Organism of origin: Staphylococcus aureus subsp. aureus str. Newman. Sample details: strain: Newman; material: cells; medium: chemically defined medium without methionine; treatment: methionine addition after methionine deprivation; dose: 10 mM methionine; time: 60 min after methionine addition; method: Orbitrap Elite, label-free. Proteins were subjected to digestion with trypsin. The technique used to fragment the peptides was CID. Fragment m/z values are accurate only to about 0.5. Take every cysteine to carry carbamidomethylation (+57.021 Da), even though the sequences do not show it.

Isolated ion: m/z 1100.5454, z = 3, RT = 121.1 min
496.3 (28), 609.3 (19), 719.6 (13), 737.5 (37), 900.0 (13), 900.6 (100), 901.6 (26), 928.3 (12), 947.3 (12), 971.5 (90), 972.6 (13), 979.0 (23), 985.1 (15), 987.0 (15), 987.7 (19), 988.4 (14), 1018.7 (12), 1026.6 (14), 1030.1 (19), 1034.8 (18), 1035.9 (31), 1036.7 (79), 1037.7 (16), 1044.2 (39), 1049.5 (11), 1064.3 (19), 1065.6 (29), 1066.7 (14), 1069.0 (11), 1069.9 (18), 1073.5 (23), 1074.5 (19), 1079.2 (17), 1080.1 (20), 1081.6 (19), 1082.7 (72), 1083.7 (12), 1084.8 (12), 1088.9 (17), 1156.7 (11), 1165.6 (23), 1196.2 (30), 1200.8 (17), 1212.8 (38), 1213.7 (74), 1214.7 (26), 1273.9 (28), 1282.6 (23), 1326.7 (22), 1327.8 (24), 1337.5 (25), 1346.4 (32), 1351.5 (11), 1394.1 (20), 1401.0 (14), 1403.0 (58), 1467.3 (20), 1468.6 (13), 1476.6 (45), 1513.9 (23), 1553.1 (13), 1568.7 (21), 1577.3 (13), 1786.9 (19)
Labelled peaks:
y4: 496.3
y5 +L: 609.3
y6 +Q: 737.5
y7 +Y: 900.6
y8 +A: 971.5
y10 +LE: 1213.7
y11 +I: 1326.7
y15: 1786.9
y24(2+): 1351.5
b12: 1212.8
b13 +D: 1327.8
b15 +SV: 1513.9
b19(2+): 987.7
b20(2+) +I: 1044.2
b22(2+) +LE: 1165.6
b23(2+) +A: 1200.8
b24(2+) +Y: 1282.6
b25(2+) +Q: 1346.4
b26(2+) +L: 1403.0
b27(2+) +M(ox): 1476.6
b29(2+) +TT: 1577.3
b11-H2O: 1081.6
b27-H2O(2+): 1467.3
b11-NH3 or y9-H2O: 1082.7
y7 M+1: 901.6
y8 M+1: 972.6
y10 M+1: 1214.7
Proposed peptides:
1. ATNALKESNGLIDSVTDDEILEAYQLM(ox)TTK, 0.90
Mods: oxidation on M27
Monoisotopic mass: 3298.6126 Da
Precursor error: +0.5 ppm
Backbone bonds with an ion: 13 of 29
Protein match: Threonine synthase (thrC, A0A0H3KG89)
Residues: 252-281
Organism: Staphylococcus aureus
Precursor neutral mass: 3298.614 Da